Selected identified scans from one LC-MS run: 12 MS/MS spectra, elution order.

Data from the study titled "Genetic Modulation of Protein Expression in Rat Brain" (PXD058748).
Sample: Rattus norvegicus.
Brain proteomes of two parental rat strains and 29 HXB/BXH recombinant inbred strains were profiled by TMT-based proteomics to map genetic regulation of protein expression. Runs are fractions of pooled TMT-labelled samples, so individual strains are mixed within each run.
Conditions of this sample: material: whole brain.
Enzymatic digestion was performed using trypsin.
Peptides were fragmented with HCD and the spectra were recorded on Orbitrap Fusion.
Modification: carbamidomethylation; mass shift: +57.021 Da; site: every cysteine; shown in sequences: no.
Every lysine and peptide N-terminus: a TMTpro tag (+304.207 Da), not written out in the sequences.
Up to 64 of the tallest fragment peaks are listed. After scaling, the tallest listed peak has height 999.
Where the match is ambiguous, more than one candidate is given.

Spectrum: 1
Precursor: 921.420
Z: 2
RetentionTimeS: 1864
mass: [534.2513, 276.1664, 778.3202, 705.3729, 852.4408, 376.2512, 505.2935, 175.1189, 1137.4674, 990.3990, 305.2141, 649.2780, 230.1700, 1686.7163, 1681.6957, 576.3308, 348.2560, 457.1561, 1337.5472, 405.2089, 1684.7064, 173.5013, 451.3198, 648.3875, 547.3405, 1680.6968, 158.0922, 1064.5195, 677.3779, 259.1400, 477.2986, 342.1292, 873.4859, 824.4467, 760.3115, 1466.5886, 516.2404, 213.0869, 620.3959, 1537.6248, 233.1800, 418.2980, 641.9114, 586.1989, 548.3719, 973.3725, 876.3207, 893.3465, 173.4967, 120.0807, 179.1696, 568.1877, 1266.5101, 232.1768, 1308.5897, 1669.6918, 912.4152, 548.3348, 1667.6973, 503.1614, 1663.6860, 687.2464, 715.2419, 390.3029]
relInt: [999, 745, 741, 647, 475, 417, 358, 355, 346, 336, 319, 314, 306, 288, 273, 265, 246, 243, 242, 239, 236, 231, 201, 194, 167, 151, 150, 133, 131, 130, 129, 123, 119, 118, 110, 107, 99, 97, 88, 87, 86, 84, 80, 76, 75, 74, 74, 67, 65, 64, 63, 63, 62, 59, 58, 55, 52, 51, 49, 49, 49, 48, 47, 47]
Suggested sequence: AEAEFPDEDEETR, firm
PTMs: only the fixed ones
Bond coverage: 12 of 12
Source protein: RNA-binding protein 33 (Rbm33, D3ZTA8)
Peaks accounted for: y4+ (534.25), y2+ (276.17), y6+ (778.32), b4+ (705.37), b5+ (852.44), b1+ (376.25), b2+ (505.29), y1+ (175.12), y9+ (1137.47), y8+ (990.40), whole tag (305.21), y5+ (649.28), b3+ (576.33), a1+ (348.26), internal PDED (457.16), y11+ (1337.55), y3+ (405.21), y1-NH3+ (158.09), b7+ (1064.52), a4+ (677.38), y2-NH3+ (259.14), a2+ (477.30), internal PDE (342.13), a5+ (824.45), y6-H2O+ (760.31), y12+ (1466.59), y4-H2O+ (516.24), internal PD (213.09), internal PDEDE (586.20), y8-NH3+ (973.37), y7-NH3+ (876.32), y7+ (893.35), imm F (120.08), y10+ (1266.51), b9+ (1308.59), precursor-H2O++ (912.42), a3+ (548.33), internal EDEE (503.16), internal PDEDEE (715.24)

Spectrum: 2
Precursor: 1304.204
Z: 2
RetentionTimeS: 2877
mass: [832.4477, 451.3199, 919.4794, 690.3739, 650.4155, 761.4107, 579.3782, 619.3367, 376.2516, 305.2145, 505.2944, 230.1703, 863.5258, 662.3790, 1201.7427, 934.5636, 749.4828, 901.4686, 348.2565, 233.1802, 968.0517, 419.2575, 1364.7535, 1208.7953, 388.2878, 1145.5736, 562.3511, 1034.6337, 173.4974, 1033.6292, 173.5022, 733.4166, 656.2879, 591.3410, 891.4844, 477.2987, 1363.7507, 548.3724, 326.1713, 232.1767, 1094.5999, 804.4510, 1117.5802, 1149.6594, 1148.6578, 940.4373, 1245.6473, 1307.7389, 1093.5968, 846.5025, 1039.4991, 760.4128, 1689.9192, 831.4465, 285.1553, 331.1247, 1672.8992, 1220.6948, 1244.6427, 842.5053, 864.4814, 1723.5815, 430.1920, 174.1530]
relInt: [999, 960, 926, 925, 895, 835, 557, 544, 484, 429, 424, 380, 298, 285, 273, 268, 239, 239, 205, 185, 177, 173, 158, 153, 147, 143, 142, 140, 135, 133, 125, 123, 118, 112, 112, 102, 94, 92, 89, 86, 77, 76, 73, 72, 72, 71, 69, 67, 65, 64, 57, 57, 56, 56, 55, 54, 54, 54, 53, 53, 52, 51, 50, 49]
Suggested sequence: AENAAASPEVGSADVANVAQK, good
PTMs: only the fixed ones
Bond coverage: 17 of 20
Peaks accounted for: b6+ (832.45), y1+ (451.32), b7+ (919.48), b4+ (690.37), y3+ (650.42), b5+ (761.41), y2+ (579.38), b3+ (619.34), b1+ (376.25), whole tag (305.21), b2+ (505.29), y5+ (863.53), a4+ (662.38), y6+ (934.56), y4+ (749.48), b7-H2O+ (901.47), a1+ (348.26), b9+ (1145.57), y2-NH3+ (562.35), y7+ 13C (1034.63), y7+ (1033.63), a5+ (733.42), a3+ (591.34), a7+ (891.48), a2+ (477.30), y11+ (1363.75), internal PEV (326.17), a6+ (804.45), a9+ (1117.58), y8+ 13C (1149.66), y8+ (1148.66), b10+ 13C (1245.65), y5-NH3+ (846.50), internal VAN (285.16), internal GSAD (331.12), b10+ (1244.64)

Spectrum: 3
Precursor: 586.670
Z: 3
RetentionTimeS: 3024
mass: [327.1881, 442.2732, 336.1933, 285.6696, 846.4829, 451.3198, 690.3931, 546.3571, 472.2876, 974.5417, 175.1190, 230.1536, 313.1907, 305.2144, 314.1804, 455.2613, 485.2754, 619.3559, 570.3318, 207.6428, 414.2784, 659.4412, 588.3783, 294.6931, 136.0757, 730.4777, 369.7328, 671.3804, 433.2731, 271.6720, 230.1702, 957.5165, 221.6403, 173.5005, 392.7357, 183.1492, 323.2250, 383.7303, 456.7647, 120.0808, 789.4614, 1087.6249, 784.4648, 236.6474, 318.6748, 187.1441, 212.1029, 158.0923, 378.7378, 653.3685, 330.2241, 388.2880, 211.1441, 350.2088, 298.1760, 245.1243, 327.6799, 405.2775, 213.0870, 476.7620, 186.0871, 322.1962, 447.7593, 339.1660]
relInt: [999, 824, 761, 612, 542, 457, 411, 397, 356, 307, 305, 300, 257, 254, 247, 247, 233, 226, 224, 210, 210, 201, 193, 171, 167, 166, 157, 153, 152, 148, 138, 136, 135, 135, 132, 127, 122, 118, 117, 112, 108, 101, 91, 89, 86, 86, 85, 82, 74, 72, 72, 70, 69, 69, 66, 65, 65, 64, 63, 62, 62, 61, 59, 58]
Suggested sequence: HQTLQGVAFPISR, firm
PTMs: only the fixed ones
Bond coverage: 10 of 12
Source protein: Twinfilin-1 (Twf1, Q5RJR2)
Peaks accounted for: b3-H2O++ (327.19), b1+ (442.27), b3++ (336.19), b2++ (285.67), y8+ (846.48), y6+ (690.39), y4+ (472.29), y9+ (974.54), y1+ (175.12), whole tag (305.21), y4-NH3+ (455.26), b6++ (485.28), y5+ (619.36), b2+ (570.33), a1+ (414.28), b3+ (671.38), y9-NH3+ (957.52), b1++ (221.64), b4++ (392.74), internal PI-CO (183.15), b4-H2O++ (383.73), b5++ (456.76), imm F (120.08), y7+ (789.46), y10+ (1087.62), b4+ (784.46), y4++ (236.65), y1-NH3+ (158.09), b3-H2O+ (653.37), internal PI (211.14), internal PIS (298.18), y2-NH3+ (245.12), b3-NH3++ (327.68), b6-NH3++ (476.76), internal QG (186.09), b5-H2O++ (447.76)

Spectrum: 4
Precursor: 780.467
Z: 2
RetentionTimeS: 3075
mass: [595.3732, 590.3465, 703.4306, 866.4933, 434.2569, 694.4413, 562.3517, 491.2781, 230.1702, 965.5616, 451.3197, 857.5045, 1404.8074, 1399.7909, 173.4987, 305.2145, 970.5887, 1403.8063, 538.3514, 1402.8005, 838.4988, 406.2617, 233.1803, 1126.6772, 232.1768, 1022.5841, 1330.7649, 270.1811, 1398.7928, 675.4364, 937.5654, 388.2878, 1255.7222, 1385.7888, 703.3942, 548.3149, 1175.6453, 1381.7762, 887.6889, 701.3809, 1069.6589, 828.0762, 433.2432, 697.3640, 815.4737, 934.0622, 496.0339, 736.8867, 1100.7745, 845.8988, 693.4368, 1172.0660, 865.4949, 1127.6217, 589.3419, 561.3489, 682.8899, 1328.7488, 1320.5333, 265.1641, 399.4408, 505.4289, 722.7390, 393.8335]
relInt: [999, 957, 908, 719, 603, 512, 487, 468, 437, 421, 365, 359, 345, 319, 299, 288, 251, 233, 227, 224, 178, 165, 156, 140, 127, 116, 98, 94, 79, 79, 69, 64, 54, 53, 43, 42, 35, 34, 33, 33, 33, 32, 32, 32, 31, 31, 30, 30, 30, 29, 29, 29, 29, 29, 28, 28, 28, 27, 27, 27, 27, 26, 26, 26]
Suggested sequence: EGVLYVGSK, firm
PTMs: only the fixed ones
Bond coverage: 8 of 8
Peaks accounted for: y3+ (595.37), b3+ (590.35), b4+ (703.43), b5+ (866.49), b1+ (434.26), y4+ (694.44), a3+ (562.35), b2+ (491.28), b6+ (965.56), y1+ (451.32), y5+ (857.50), whole tag (305.21), y6+ (970.59), y2+ (538.35), a5+ (838.50), a1+ (406.26), y8+ (1126.68), b7+ (1022.58), internal GVL (270.18), a4+ (675.44), a6+ (937.57), y7+ (1069.66), internal GVLY (433.24)

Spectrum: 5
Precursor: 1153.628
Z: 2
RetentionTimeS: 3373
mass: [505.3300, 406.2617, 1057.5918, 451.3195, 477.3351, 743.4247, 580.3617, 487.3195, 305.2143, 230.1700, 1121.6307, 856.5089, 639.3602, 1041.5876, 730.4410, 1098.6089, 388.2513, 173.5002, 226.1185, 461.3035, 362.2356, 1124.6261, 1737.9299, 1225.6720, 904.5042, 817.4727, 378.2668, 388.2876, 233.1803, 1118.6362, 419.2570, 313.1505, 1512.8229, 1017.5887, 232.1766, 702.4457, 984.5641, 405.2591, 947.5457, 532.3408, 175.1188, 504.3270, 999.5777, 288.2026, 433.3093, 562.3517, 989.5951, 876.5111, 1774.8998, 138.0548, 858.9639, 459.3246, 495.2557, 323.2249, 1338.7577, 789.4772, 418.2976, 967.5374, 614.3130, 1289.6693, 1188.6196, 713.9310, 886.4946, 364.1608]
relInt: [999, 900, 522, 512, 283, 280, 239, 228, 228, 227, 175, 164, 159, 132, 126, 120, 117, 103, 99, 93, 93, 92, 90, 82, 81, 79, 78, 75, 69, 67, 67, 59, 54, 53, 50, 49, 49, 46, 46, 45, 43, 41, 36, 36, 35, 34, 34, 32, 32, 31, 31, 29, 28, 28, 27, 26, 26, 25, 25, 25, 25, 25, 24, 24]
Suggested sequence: TVPQSSLTM[Oxidation]GQLYEK, firm
PTMs: oxidation on M9
Bond coverage: 13 of 14
Peaks accounted for: b2+ (505.33), b1+ (406.26), y1+ (451.32), a2+ (477.34), y3+ (743.42), y2+ (580.36), b2-H2O+ (487.32), whole tag (305.21), precursor-CH4SO++ (1121.63), y4+ (856.51), y6+ (1041.59), b4+ (730.44), internal PQ (226.12), y7-CH4SO+ (1124.63), y13-CH4SO+ (1737.93), y8-CH4SO+ (1225.67), b6+ (904.50), b5+ (817.47), a1+ (378.27), b8+ (1118.64), internal PQS (313.15), y11-CH4SO+ (1512.82), b7+ (1017.59), a4+ (702.45), y5+ (984.56), b7-H2O+ (999.58), y1-H2O+ (433.31), y2-H2O+ (562.35), a7+ (989.60), a6+ (876.51), y9-CH4SO+ (1338.76), a5+ (789.48), y5-NH3+ (967.54), internal PQSSLT (614.31), y8+ (1289.67), y7+ (1188.62), b6-H2O+ (886.49)

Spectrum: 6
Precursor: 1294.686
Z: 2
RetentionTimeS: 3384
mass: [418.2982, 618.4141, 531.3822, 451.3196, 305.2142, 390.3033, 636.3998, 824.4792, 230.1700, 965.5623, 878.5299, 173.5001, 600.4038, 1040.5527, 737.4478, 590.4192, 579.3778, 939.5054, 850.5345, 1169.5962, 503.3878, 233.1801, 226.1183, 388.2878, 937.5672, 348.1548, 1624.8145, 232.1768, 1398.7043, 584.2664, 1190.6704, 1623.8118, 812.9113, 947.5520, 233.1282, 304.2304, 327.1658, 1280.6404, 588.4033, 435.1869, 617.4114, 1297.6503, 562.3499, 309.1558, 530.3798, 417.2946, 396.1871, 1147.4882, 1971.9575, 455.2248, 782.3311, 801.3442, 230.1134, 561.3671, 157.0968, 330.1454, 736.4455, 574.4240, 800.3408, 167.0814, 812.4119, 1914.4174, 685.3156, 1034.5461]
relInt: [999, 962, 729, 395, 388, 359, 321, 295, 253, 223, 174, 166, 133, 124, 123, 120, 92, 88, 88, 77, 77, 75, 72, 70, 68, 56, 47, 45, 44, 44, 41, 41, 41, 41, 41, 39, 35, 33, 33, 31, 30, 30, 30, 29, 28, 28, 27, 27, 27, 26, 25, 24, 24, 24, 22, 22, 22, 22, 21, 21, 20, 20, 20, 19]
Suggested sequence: LLSPYSPQTQETDSTGQK, firm
PTMs: only the fixed ones
Bond coverage: 15 of 17
Source protein: Disco-interacting protein 2 homolog B (Dip2b, A0ABK0M0J6)
Peaks accounted for: b1+ (418.30), b3+ (618.41), b2+ (531.38), y1+ (451.32), whole tag (305.21), a1+ (390.30), y3+ (636.40), y5+ (824.48), b6+ (965.56), b5+ (878.53), b3-H2O+ (600.40), y7+ (1040.55), y4+ (737.45), a3+ (590.42), y2+ (579.38), y6+ (939.51), a5+ (850.53), y8+ (1169.60), a2+ (503.39), internal PQ (226.12), a6+ (937.57), internal SPY (348.15), y12+ 13C (1624.81), y10+ (1398.70), internal PQTQE (584.27), b8+ (1190.67), y12+ (1623.81), b6-H2O+ (947.55), internal PQT (327.17), internal SPYS (435.19), y9+ (1297.65), y2-NH3+ (562.35), internal PQT-H2O (309.16), internal PQTQ (455.22), internal QT (230.11), y2-H2O+ (561.37), internal SPY-H2O (330.15), y12++ (812.41), internal PQTQET (685.32)

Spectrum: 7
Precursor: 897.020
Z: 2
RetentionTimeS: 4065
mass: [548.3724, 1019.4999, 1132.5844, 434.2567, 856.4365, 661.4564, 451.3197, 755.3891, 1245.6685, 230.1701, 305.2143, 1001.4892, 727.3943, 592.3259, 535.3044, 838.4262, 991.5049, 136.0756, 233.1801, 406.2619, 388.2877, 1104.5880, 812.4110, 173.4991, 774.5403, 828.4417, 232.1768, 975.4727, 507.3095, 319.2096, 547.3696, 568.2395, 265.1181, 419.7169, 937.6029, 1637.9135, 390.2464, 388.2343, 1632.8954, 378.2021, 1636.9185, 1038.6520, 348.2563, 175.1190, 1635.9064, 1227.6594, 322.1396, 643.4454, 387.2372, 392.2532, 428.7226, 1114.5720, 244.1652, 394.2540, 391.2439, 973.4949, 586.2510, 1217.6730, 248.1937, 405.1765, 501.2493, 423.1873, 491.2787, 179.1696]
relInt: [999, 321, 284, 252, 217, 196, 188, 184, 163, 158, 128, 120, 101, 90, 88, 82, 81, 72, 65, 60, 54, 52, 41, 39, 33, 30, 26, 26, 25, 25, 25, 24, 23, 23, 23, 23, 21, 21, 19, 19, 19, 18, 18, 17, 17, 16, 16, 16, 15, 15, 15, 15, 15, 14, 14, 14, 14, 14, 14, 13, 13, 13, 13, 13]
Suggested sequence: ETGYTYILPK, firm
PTMs: only the fixed ones
Bond coverage: 9 of 9
Source protein: Pre-mRNA-processing-splicing factor 8 (Prpf8, G3V6H2)
Peaks accounted for: y2+ (548.37), b6+ (1019.50), b7+ (1132.58), b1+ (434.26), b5+ (856.44), y3+ (661.46), y1+ (451.32), b4+ (755.39), b8+ (1245.67), whole tag (305.21), b6-H2O+ (1001.49), a4+ (727.39), b3+ (592.33), b2+ (535.30), b5-H2O+ (838.43), a6+ (991.50), imm Y (136.08), a1+ (406.26), a7+ (1104.59), y4+ (774.54), a5+ (828.44), a2+ (507.31), internal YT (265.12), y5+ (937.60), internal TYI (378.20), y6+ (1038.65), b8-H2O+ (1227.66), internal TGY (322.14), y3-H2O+ (643.45), b7-H2O+ (1114.57), a8+ (1217.67), internal TGYT (423.19)

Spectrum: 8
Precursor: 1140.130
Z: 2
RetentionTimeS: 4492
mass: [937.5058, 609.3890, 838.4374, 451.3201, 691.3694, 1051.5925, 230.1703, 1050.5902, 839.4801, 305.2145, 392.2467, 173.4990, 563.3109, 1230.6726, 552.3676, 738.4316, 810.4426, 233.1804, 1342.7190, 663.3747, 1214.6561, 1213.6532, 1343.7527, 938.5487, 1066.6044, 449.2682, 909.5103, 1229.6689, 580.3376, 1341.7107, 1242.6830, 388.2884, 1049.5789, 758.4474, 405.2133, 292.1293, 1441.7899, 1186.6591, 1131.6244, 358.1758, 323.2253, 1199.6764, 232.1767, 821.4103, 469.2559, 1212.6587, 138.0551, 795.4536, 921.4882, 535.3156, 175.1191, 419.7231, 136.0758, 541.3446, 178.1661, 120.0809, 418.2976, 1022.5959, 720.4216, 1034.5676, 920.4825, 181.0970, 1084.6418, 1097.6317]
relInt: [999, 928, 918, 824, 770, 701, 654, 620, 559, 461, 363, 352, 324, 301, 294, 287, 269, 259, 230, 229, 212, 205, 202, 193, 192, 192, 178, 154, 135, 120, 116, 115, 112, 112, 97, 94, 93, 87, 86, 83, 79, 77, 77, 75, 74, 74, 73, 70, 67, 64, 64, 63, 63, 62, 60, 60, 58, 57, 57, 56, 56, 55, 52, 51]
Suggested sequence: SGNQFVLYQVTEGTK, firm
PTMs: only the fixed ones
Bond coverage: 14 of 14
Peaks accounted for: b6+ (937.51), y3+ (609.39), b5+ (838.44), y1+ (451.32), b4+ (691.37), b7+ 13C (1051.59), b7+ (1050.59), y5+ (839.48), whole tag (305.21), b1+ (392.25), b3+ (563.31), y2+ (552.37), y4+ (738.43), a5+ (810.44), a4+ (663.37), b8+ 13C (1214.66), b8+ (1213.65), y6+ (938.55), y7+ (1066.60), b2+ (449.27), a6+ (909.51), y8+ (1229.67), b9+ (1341.71), y7-NH3+ (1049.58), internal LYQ (405.21), internal YQ (292.13), precursor-NH3++ (1131.62), b5-NH3+ (821.41), a3+ (535.32), imm Y (136.08), imm F (120.08), a7+ (1022.60), y4-H2O+ (720.42), b6-NH3+ (920.48)

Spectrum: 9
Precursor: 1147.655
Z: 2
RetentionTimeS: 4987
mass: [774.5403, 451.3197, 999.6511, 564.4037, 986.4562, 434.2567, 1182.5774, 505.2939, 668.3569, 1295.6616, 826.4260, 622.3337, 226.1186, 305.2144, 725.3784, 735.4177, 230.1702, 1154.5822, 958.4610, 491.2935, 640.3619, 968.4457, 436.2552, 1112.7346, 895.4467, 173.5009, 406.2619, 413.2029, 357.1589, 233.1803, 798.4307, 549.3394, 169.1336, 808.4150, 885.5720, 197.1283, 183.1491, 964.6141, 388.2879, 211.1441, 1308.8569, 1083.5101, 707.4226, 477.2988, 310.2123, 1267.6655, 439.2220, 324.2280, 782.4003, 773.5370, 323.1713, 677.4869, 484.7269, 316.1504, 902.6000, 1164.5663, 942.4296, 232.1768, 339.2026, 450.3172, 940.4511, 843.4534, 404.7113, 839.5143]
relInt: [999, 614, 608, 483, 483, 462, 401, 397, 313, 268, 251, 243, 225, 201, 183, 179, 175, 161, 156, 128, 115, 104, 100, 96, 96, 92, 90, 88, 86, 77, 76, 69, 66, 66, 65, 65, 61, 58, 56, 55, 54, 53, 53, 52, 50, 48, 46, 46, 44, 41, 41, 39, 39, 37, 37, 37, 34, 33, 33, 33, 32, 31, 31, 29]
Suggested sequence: EAYGTCPVLPQPILK, firm
PTMs: only the fixed ones
Bond coverage: 14 of 14
Source protein: non-specific serine/threonine protein kinase (Araf, A6JZR2)
Peaks accounted for: y4+ (774.54), y1+ (451.32), y6+ (999.65), y2+ (564.40), b6+ (986.46), b1+ (434.26), b8+ (1182.58), b2+ (505.29), b3+ (668.36), b9+ (1295.66), b5+ (826.43), internal PQ (226.12), whole tag (305.21), b4+ (725.38), a8+ (1154.58), a6+ (958.46), a3+ (640.36), b6-H2O+ (968.45), internal LPQP (436.26), y7+ (1112.73), a1+ (406.26), internal CPV (357.16), a5+ (798.43), internal PQPIL (549.34), internal PV-CO (169.13), b5-H2O+ (808.42), y5-NH3+ (885.57), internal PV (197.13), internal LP-CO (183.15), internal LP (211.14), y9+ (1308.86), b7+ (1083.51), a2+ (477.30), internal PVL (310.21), a9+ (1267.67), internal PIL (324.23), internal PQP (323.17), y3+ (677.49), y5+ (902.60), b8-H2O+ (1164.57), internal LPQ (339.20)

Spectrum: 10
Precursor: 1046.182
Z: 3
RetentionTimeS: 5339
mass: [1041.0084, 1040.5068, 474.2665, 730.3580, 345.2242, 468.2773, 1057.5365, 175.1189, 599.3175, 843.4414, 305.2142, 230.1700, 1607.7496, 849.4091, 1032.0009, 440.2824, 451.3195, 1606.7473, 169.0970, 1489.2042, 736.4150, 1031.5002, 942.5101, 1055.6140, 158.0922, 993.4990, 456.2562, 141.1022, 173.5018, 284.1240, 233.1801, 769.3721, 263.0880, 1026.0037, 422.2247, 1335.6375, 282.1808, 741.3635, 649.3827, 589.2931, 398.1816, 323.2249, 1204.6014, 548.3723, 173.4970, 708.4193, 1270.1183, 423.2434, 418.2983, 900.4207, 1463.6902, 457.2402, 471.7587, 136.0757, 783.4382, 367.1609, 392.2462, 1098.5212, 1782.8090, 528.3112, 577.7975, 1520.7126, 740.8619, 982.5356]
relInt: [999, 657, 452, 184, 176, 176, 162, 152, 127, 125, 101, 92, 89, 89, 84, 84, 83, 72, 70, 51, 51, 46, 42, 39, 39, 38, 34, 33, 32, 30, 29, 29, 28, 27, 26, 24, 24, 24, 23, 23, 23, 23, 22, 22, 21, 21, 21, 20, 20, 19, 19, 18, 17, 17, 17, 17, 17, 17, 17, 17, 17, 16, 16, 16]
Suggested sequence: YMMIVDPAISSSGPAGSYRPYDEGLR, firm
PTMs: only the fixed ones
Bond coverage: 13 of 25
Source protein: Lysosomal alpha-glucosidase (Gaa, Q6P7A9)
Peaks accounted for: y20++ 13C (1041.01), y20++ (1040.51), y4+ (474.27), b3+ (730.36), y3+ (345.22), b1+ (468.28), b6+ (1057.54), y1+ (175.12), b2+ (599.32), b4+ (843.44), whole tag (305.21), y15-NH3+ (1607.75), y7+ (849.41), y20-NH3++ (1032.00), a1+ (440.28), y15-H2O+ (1606.75), internal PA (169.10), y20-H2O++ (1031.50), b5+ (942.51), y1-NH3+ (158.09), y4-H2O+ (456.26), internal PA-CO (141.10), internal DPA (284.12), y14++ (769.37), internal MM (263.09), internal PAI (282.18), y13++ 13C (741.36), y5+ (589.29), y13-NH3+ (1463.69), y4-NH3+ (457.24), imm Y (136.08), y14-NH3+ (1520.71), y13++ (740.86)

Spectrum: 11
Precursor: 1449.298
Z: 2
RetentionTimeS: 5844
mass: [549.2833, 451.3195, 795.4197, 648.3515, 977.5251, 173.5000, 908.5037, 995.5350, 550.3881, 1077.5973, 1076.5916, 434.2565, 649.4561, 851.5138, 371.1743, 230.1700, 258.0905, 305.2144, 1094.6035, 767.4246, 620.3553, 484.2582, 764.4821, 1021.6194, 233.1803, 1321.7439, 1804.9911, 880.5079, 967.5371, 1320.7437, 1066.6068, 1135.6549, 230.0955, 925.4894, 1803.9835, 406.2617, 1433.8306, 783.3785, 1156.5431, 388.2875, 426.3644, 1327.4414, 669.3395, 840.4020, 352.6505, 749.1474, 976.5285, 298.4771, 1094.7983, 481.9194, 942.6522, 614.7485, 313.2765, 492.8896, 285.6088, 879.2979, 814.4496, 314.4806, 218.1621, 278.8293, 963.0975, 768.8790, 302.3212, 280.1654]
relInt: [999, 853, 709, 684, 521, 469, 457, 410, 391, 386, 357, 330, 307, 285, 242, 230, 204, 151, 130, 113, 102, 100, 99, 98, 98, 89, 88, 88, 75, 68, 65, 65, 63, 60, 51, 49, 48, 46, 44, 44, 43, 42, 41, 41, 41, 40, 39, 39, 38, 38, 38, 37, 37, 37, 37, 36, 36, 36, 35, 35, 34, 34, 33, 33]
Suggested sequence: EDVFLSVPCILGQNGISDVVK, firm
PTMs: only the fixed ones
Bond coverage: 16 of 20
Peaks accounted for: b2+ (549.28), y1+ (451.32), b4+ (795.42), b3+ (648.35), b6-H2O+ (977.53), b5+ (908.50), b6+ (995.54), y2+ (550.39), b7-H2O+ 13C (1077.60), b7-H2O+ (1076.59), b1+ (434.26), y3+ (649.46), y5+ (851.51), internal PCI (371.17), internal PC (258.09), whole tag (305.21), b7+ (1094.60), a4+ (767.42), a3+ (620.36), internal PCIL (484.26), y4+ (764.48), y7+ (1021.62), y10+ 13C (1321.74), y14+ 13C (1804.99), a5+ (880.51), a6+ (967.54), y10+ (1320.74), a7+ (1066.61), y8+ (1135.65), internal PC-CO (230.10), y14+ (1803.98), a1+ (406.26), y11+ (1433.83), internal PCILGQ (669.34)

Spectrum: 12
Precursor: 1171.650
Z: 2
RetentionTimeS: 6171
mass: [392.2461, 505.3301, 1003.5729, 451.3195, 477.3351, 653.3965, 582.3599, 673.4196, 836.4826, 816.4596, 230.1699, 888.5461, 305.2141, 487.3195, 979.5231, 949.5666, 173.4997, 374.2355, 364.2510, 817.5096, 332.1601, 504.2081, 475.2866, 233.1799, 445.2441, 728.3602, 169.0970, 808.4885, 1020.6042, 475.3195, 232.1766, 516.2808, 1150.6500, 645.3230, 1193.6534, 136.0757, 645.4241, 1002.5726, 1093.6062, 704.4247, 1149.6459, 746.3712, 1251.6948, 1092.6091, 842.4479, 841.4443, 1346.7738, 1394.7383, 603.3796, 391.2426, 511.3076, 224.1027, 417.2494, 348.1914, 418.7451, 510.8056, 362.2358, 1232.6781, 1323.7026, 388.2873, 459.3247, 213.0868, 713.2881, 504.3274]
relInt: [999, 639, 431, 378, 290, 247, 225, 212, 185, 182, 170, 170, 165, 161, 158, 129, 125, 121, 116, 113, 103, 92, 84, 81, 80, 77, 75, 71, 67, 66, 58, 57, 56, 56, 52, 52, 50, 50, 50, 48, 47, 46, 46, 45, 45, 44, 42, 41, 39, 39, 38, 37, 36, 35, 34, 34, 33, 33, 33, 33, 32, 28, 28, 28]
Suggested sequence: SIPAYLAETLYYAMK, firm
PTMs: only the fixed ones
Bond coverage: 13 of 14
Source protein: Annexin A5 (Anxa5, P14668)
Peaks accounted for: b1+ (392.25), b2+ (505.33), y1+ (451.32), a2+ (477.34), y3+ (653.40), y2+ (582.36), b4+ (673.42), b5+ (836.48), y4+ (816.46), whole tag (305.21), b2-H2O+ (487.32), y5+ (979.52), b6+ (949.57), a1+ (364.25), internal PAY (332.16), internal IPAY (445.24), internal PA (169.10), a5+ (808.49), b7+ (1020.60), internal PAYLA (516.28), b8+ 13C (1150.65), internal PAYLAE (645.32), y7+ (1193.65), imm Y (136.08), a4+ (645.42), y6+ 13C (1093.61), b8+ (1149.65), y6+ (1092.61), internal AYL (348.19), b9-H2O+ (1232.68)